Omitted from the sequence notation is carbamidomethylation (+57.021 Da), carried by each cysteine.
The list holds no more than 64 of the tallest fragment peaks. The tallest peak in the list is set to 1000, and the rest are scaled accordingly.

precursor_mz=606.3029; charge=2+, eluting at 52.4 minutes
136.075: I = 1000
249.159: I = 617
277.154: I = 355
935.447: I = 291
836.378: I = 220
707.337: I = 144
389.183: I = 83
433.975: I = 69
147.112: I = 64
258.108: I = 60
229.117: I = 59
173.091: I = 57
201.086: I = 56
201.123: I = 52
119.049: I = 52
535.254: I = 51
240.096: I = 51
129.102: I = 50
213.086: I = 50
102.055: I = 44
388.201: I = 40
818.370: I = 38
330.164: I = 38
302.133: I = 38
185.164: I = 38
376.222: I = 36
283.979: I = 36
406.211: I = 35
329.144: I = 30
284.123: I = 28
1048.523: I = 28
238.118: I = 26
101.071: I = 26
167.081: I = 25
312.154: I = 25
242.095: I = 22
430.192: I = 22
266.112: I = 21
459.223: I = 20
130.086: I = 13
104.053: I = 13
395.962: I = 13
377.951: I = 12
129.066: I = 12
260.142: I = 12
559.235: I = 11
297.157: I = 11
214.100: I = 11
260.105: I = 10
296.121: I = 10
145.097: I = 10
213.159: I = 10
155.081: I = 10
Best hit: YLVETAEQMK - almost certain, 99%
Formula: C53H86N12O18S; Precursor mass error: +0.7 ppm; Intensity explained: 91%; Backbone bonds with an ion: 7 of 9; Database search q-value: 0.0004; Measured neutral mass: 1210.591 Da; Stretches of unproven order: T5-A6, Q8-M9
Identified fragments: imm(Q) (101.071), imm(E) (102.055), imm(M) (104.053), y1-H2O (129.102), y1-NH3 (130.086), imm(Y) (136.075), TA-CO internal (145.097), y1 (147.112), TA-H2O internal (155.081), TA internal (173.091), LV-CO internal (185.164), AE internal (201.086), VE-CO internal (201.123), LV internal (213.159), VE internal (229.117), EQ-H2O internal (240.096), a2 (249.159), EQ internal (258.108), QM internal (260.105), y2-H2O (260.142), b2 (277.154), ETA-H2O internal (284.123), ETA internal (302.133), VET-H2O internal (312.154), AEQ internal (329.144), VET internal (330.164), b3 (376.222), y3-H2O (388.201), y3-NH3 (389.183), y3 (406.211), TAEQ internal (430.192), y8-H2O^2+ (459.223), y4 (535.254), y6 (707.337), y7-H2O (818.370), y7 (836.378), y8 (935.447), y9 (1048.523)

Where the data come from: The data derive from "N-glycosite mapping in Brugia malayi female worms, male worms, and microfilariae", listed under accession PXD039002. Taxonomy: Brugia malayi. Recorded for this sample: material: whole worms; time: adult female; treatment: PNGase F deglycosylation in 18O water; extract: total tryptic peptides (no enrichment). Proteins were cut into peptides with trypsin. Acquisition: HCD on Q Exactive.